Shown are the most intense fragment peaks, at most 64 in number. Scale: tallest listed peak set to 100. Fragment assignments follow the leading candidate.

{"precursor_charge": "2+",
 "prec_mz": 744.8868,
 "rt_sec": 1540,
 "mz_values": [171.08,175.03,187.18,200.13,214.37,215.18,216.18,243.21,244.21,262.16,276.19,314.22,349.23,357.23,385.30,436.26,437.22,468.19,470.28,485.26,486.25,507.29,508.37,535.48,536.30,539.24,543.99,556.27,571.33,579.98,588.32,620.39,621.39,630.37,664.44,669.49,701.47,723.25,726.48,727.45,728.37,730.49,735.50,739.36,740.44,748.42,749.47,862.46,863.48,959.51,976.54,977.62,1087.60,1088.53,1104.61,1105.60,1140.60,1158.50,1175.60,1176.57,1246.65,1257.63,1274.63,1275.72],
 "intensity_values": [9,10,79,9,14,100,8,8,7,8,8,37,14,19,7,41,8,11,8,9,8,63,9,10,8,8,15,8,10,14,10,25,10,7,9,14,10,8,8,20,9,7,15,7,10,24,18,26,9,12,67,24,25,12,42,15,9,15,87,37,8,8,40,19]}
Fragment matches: 262.16 y2, 349.23 y3, 436.26 y4, 507.29 y5, 620.39 y6, 748.42 y7, 862.46 y8, 976.54 y9, 1104.61 y10, 1175.60 y11, 588.32 y11(2+), 1274.63 y12, 215.18 b2, 314.22 b3, 385.30 b4, 1140.60 b11, 730.49 y7-H2O, 959.51 y9-NH3, 543.99 y10-H2O(2+), 1257.63 y12-NH3, 187.18 a2, 357.23 a4, 485.26 a5, 437.22 y4 isotope, 508.37 y5 isotope, 621.39 y6 isotope, 863.48 y8 isotope, 977.62 y9 isotope, 1105.60 y10 isotope, 1176.57 y11 isotope, 1275.72 y12 isotope
Matches:
1) TLVAQNNQIASSDK (99%)
Molecular formula: C61H105N19O24 | Precursor error: +0.7 ppm | Bond coverage: 11 of 13

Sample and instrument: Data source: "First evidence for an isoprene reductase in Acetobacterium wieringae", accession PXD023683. The sample: organism: enrichment culture (Acetobacterium wieringae and Comamonas sp.); material: cells; medium: H2/bicarbonate minimal medium; treatment: isoprene; time: 10 days. The digest was prepared with trypsin. Acquired on Orbitrap Fusion Lumos with HCD. The fragment scans are low resolution (about ±0.5 m/z).